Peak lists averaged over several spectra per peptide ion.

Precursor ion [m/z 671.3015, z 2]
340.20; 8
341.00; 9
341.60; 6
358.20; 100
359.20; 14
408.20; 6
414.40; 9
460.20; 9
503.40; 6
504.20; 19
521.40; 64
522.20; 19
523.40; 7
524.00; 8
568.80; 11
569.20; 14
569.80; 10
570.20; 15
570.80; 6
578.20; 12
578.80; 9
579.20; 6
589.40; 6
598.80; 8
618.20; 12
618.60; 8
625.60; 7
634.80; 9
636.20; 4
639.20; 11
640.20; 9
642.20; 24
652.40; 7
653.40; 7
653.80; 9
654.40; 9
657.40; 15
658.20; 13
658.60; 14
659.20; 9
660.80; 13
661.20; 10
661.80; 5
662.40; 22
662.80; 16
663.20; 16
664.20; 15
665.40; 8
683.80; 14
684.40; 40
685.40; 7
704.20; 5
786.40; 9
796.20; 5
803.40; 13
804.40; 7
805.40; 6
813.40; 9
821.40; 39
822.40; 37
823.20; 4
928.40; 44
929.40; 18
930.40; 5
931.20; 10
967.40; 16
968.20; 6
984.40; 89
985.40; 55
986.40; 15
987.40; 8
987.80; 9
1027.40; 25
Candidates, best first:
1) GEQVDEYYPNK - 0.99
Modifications: none | Molecular formula: C59H84N14O22 | Intensity explained: 49% | Order not shown by the fragments: G1-Q3, P9-K11
Explained peaks:
340.20 y3-H2O
358.20 y3
359.20 y3 iso1
521.40 y4
662.40 precursor-H2O++
684.40 y5
685.40 y5 iso1
803.40 b7-H2O
813.40 y6
821.40 b7
928.40 y7
929.40 y7 iso1
967.40 b8-NH3
984.40 b8
985.40 b8 iso1
1027.40 y8

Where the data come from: The sample was taken from Danio rerio. Fragmentation type: CID. Fragment m/z values are accurate only to about 0.5.